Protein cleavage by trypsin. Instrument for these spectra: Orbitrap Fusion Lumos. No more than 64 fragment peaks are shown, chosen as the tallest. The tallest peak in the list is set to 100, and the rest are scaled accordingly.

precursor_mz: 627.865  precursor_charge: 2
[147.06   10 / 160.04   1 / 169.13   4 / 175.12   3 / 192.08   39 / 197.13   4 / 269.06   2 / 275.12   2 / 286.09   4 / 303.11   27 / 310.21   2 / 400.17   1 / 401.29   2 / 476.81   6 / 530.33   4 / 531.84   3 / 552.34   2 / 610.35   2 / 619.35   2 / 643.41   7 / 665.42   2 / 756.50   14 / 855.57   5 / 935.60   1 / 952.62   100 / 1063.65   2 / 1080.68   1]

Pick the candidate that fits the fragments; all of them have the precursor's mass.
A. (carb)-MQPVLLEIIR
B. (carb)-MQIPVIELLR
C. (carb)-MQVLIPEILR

A fits best. Per candidate, the matched b and y ions number 11 for A, 8 for B and 7 for C.

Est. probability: 0.85
Peak assignments: 147.06 a1 | 169.13 internal PV-28 | 175.12 y1 | 197.13 internal PV | 275.12 a2 | 286.09 b2-17 | 303.11 b2 | 310.21 internal PVL | 400.17 b3 | 401.29 y3 | 476.81 y8(2+) | 530.33 y4 | 531.84 y9-18(2+) | 552.34 internal PVLLE | 619.35 p-17(2+) | 643.41 y5 | 665.42 internal PVLLEI | 756.50 y6 | 855.57 y7 | 935.60 y8-17 | 952.62 y8 | 1063.65 y9-17 | 1080.68 y9